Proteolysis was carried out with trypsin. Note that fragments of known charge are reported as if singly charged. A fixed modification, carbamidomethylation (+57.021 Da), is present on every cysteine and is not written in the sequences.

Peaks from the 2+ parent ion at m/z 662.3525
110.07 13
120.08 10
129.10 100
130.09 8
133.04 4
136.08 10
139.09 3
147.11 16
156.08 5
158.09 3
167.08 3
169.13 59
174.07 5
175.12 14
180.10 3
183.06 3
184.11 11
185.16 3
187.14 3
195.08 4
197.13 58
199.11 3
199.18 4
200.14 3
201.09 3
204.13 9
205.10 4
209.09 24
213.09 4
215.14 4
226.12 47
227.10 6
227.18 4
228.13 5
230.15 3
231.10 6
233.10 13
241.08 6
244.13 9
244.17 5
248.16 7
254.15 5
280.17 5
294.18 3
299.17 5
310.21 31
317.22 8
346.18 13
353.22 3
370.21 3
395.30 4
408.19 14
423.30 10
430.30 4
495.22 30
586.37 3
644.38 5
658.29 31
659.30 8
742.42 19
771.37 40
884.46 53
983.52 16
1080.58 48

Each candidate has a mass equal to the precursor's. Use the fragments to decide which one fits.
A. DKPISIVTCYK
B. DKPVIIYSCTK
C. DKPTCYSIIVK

B, i.e. DKPVIIYSCTK. Compare the matched b and y ions: 4 for A, 10 for B and 4 for C.

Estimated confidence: 0.99
Ion assignments: 129.10 [y(1)-H2O], 130.09 [y(1)-NH3], 133.04 [imm C(cam)], 136.08 [imm Y], 147.11 [y(1)], 226.12 [b(2)-H2O], 227.10 [b(2)-NH3], 230.15 [y(2)-H2O], 244.13 [b(2)], 248.16 [y(2)], 310.21 [int. PVI], 408.19 [y(3)], 495.22 [y(4)], 658.29 [y(5)], 771.37 [y(6)], 884.46 [y(7)], 983.52 [y(8)], 1080.58 [y(9)]